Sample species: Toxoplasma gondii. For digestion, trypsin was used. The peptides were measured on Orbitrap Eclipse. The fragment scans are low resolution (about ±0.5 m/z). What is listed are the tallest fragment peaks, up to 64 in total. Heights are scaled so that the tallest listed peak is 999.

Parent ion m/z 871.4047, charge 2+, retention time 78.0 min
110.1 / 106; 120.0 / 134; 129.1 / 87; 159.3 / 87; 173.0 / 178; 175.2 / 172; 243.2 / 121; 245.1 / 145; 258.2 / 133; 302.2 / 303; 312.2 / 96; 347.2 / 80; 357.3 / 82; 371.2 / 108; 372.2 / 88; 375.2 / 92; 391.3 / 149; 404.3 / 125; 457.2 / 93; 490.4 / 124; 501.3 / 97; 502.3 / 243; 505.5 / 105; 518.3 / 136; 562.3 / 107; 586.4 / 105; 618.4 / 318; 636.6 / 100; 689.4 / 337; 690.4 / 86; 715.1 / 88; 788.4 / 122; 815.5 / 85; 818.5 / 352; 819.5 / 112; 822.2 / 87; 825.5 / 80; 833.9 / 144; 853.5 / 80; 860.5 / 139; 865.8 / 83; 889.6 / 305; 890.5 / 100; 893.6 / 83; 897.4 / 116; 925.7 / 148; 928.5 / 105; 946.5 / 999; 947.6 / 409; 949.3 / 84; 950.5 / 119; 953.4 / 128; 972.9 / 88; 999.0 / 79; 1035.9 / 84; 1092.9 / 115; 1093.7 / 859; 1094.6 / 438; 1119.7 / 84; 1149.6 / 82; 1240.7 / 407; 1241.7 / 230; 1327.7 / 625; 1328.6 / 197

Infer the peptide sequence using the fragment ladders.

Given a precursor m/z of 871.4047 and a charge of 2+, the neutral mass equals 1740.795 Da.

Reading the y ions from the C-terminus, with water plus a proton (19.018) as the start:
y1 175.2: +156.2 = R
y3 391.3: +216.1 = tentatively D + T, or E + S, order unknown
y4 490.4: +99.1 = V
y? 618.4: +128.0 = tentatively K/Q, or A + G, order unknown
y? 689.4: +71.0 = A
y? 818.5: +129.1 = E
y? 889.6: +71.1 = A
y? 946.5: +56.9 = G
y? 1093.7: +147.2 = F
y? 1240.7: +147.0 = F
y? 1327.7: +87.0 = S
From the final y ion to the whole peptide (MH+): 414.1 = a gap of unknown composition

Reading from the N-terminal end, the b series starts at a proton (1.007):
b2 173.0: +172.0 = tentatively A + T, or D + G, order unknown
b3 302.2: +129.2 = E
b5 502.3: +200.1 = tentatively A + E, or L/I + S, or T + V, order unknown
b? 853.5: +351.2 = a gap of unknown composition

Joining the ladders at b 302.2 and y 1327.7: 112.9 = L/I

Putting the steps together: <172.0>ELSFFGAEA<128.0>V<216.1>R. This is not a full sequence. Mass does not tell L from I, so L stands for either.

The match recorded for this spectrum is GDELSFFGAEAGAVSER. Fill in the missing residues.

172.0 = GD (calculated 172.048)
128.0 = GA (calculated 128.059)
216.1 = SE (calculated 216.075)
Its calculated mass is 1740.795 Da, and the precursor gives 1740.795.

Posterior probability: 99%
What each peak is: y10 946.5, y11 1093.7, y13 1327.7, y11 isotope 1094.6, y10 isotope 947.6, y12 1240.7, y8 818.5, y7 689.4, y6 618.4, y9 889.6, b3 302.2, b5 502.3, y12 isotope 1241.7, y13 isotope 1328.6, b2 173.0, y1 175.2, y3 391.3, F immonium 120.0, y4 490.4, y8 isotope 819.5, y9 isotope 890.5, y7 isotope 690.4, b8 853.5